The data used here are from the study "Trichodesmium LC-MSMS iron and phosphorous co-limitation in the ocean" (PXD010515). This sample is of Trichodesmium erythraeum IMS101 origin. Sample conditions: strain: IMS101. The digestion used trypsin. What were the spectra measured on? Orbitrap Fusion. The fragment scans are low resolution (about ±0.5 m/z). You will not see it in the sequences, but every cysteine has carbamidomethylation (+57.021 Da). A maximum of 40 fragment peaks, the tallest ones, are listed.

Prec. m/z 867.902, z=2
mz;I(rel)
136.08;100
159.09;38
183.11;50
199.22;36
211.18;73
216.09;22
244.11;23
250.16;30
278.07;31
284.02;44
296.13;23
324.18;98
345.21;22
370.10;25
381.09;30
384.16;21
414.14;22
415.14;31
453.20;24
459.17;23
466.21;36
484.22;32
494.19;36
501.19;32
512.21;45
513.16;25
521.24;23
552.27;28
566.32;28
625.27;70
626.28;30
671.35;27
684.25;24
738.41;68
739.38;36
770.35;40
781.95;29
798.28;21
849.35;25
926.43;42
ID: EGDPLLLENTGWNYGG
Confidence: good
Formula: C77H111N19O27 | Protein's organism: Trichodesmium erythraeum | Measured neutral mass: 1733.789 Da | Stretches of unproven order: E1-L5, E8-N13, Y14-G16
Matched peaks:
296.13 → y3
512.21 → b5
625.27 → b6
738.41 → b7
278.07 → y3-H2O
284.02 → b3-H2O
381.09 → b4-H2O
494.19 → b5-H2O
849.35 → b8-H2O
136.08 → Y immonium
626.28 → b6 M+1
739.38 → b7 M+1